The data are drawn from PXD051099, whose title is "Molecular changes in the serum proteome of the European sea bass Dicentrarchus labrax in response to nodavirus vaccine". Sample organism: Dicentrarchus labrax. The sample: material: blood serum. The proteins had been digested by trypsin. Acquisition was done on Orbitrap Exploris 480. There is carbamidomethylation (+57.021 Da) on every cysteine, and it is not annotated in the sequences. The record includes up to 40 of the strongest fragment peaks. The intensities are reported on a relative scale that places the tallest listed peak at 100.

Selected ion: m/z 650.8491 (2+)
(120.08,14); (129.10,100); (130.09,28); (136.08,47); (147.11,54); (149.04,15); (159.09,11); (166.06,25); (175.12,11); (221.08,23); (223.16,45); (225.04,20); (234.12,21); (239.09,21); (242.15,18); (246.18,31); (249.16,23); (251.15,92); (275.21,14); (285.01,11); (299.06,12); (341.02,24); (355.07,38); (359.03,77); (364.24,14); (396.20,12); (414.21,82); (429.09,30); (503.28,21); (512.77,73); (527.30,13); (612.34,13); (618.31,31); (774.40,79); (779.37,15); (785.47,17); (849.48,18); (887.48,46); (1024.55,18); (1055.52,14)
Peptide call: YIHIGVDGAEVK
Match confidence: 99%
Modified residues: none; Chemical formula: C59H93N15O18; Calculated monoisotopic mass: 1299.6823 Da; Error: +1.0 ppm; Backbone bonds with an ion: 7 of 11; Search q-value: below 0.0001; Source protein: Complement C3 (LOC127354389, A0A8C4HN87); Position in protein: 453-464; Protein's organism: Dicentrarchus labrax; Stretches of unproven order: Y1-I2, G5-V6, G8-E10
Annotated peaks:
y1-H2O 129.10
y1-NH3 130.09
Imm-Y 136.08
y1 147.11
internal-IH-CO 223.16
y2 246.18
a2 249.16
internal-IH 251.15
internal-IHI 364.24
b3-H2O 396.20
b3 414.21
y5 503.28
y10++ 512.77
b4 527.30
y6 618.31
y8 774.40
y9 887.48
y10 1024.55
b10 1055.52